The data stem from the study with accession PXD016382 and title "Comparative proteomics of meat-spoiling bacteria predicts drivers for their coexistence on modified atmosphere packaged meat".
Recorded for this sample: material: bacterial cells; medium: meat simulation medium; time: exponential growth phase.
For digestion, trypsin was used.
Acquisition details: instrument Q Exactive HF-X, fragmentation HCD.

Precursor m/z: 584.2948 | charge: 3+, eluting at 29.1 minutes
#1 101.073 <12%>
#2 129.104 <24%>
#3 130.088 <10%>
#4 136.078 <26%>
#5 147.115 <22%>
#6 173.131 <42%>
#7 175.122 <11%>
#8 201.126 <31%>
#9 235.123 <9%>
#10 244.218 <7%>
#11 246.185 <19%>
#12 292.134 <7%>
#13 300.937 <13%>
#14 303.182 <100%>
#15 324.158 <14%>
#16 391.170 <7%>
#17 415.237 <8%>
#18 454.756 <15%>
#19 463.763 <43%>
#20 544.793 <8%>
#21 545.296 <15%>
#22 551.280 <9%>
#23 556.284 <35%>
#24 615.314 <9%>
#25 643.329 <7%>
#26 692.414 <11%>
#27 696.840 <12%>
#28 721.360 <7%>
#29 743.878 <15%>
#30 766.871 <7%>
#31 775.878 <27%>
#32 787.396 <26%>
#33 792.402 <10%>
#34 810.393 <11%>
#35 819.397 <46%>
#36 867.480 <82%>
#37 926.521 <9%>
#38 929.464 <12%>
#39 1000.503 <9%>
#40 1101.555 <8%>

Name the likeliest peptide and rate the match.
ISGTYQTAHAM[Oxidation]AQEVK
How sure: 99%
Alternative assignments: none found

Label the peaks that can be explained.
m/z 147.115: y1
m/z 246.185: y2
m/z 721.360: y6
m/z 792.402: y7
m/z 929.464: y8
m/z 1000.503: y9
m/z 1101.555: y10
m/z 551.280: y10++
m/z 615.314: y11++
m/z 696.840: y12++
m/z 775.878: y14++
m/z 819.397: y15++
m/z 201.126: b2
m/z 129.104: y1-H2O
m/z 130.088: y1-NH3
m/z 743.878: y14-CH4SO++
m/z 766.871: y14-H2O++
m/z 787.396: y15-CH4SO++
m/z 810.393: y15-H2O++
m/z 173.131: a2
m/z 101.073: immonium Q
m/z 136.078: immonium Y